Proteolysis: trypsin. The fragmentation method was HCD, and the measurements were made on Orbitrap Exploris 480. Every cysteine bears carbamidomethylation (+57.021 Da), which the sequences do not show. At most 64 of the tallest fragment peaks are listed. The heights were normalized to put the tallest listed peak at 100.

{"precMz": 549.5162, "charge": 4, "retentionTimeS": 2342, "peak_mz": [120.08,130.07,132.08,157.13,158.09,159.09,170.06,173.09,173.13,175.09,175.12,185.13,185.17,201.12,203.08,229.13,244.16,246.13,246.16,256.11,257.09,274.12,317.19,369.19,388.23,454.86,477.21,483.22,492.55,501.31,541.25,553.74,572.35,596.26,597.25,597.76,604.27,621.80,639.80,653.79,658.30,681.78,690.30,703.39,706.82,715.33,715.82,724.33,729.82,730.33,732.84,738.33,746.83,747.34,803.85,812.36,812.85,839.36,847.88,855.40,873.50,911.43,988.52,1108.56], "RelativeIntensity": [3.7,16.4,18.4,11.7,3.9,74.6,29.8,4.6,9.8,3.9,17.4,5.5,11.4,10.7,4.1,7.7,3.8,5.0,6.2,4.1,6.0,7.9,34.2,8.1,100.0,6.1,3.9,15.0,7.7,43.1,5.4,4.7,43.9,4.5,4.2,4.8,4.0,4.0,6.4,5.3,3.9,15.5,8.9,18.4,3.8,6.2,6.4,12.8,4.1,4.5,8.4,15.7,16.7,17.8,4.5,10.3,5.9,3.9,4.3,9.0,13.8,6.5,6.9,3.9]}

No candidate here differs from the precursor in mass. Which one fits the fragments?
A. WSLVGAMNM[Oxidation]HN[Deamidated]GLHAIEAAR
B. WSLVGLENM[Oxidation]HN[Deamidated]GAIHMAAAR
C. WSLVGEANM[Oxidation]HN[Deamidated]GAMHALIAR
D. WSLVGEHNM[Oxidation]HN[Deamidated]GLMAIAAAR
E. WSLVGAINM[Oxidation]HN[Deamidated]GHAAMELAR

It is D, WSLVGEHNM[Oxidation]HN[Deamidated]GLMAIAAAR.

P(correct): 98%
What each peak is:
* 175.12 = y1
* 246.16 = y2
* 317.19 = y3
* 388.23 = y4
* 501.31 = y5
* 572.35 = y6
* 703.39 = y7
* 873.50 = y9
* 988.52 = y10
* 855.40 = y16²⁺
* 274.12 = b2
* 604.27 = b10²⁺
* 690.30 = b12²⁺
* 746.83 = b13²⁺
* 812.36 = b14²⁺
* 847.88 = b15²⁺
* 158.09 = y1-NH3
* 229.13 = y2-NH3
* 1108.56 = y11-NH3
* 256.11 = b2-H2O
* 369.19 = b3-H2O
* 681.78 = b12-NH3²⁺
* 738.33 = b13-NH3²⁺
* 803.85 = b14-NH3²⁺
* 839.36 = b15-NH3²⁺
* 246.13 = a2
* 157.13 = int AI-CO
* 173.13 = int SL-CO
* 175.09 = int MA-CO
* 185.13 = int AI
* 201.12 = int SL
* 203.08 = int MA
* 159.09 = Imm-W
* 747.34 = b13²⁺+i